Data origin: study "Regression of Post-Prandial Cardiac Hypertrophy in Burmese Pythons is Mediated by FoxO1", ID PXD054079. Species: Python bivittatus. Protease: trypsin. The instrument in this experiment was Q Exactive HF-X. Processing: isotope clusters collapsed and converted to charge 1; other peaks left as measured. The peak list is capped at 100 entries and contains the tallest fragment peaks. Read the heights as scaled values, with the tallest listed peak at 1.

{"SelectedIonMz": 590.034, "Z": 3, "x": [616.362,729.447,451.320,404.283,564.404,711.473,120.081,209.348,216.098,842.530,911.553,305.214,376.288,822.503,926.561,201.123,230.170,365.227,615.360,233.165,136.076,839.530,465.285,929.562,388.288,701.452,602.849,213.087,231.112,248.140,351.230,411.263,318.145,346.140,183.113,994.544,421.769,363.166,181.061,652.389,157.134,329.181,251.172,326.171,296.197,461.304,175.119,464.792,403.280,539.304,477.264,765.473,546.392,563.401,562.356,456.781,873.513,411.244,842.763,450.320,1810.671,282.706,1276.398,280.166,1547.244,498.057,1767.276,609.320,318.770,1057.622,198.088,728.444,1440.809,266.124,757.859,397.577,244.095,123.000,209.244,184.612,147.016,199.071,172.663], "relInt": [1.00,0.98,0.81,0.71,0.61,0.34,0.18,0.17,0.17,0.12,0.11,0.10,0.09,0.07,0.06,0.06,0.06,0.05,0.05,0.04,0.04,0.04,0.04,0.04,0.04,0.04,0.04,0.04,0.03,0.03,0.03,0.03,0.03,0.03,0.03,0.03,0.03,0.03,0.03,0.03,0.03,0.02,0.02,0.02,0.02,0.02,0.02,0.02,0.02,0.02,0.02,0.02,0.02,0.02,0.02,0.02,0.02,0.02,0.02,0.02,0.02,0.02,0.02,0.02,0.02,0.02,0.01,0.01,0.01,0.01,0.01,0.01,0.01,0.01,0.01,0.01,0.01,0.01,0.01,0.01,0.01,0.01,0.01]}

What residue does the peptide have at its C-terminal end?
K (lysine).

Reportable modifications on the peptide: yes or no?
Yes, the following: a TMTpro tag on the N-terminus and a TMTpro tag on K10.

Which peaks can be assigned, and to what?
F immonium = 120.08, int. LS-H2O = 183.11, int. SQ-H2O = 198.09, int. LS = 201.12, int. PD = 213.09, int. SQ = 216.10, y(2)²⁺ = 282.71, whole tag = 305.21, int. PDI = 326.17, int. LSQ = 329.18, int. SQF = 363.17, a(1) = 376.29, b(1) = 404.28, y(1) = 451.32, y(2)-H2O = 546.39, y(2) = 564.40, b(3) = 616.36, a(4) = 701.45, y(3) = 711.47, b(4) = 729.45, y(4)-NH3 = 822.50, y(4) = 839.53, b(5) = 842.53, b(6)-H2O = 911.55, y(5) = 926.56, b(6) = 929.56, b(7) = 1057.62

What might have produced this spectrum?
{"(+304.21)-VPDILSQFLK(+304.21)": "almost certain, 99%"}

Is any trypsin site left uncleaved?
No missed sites.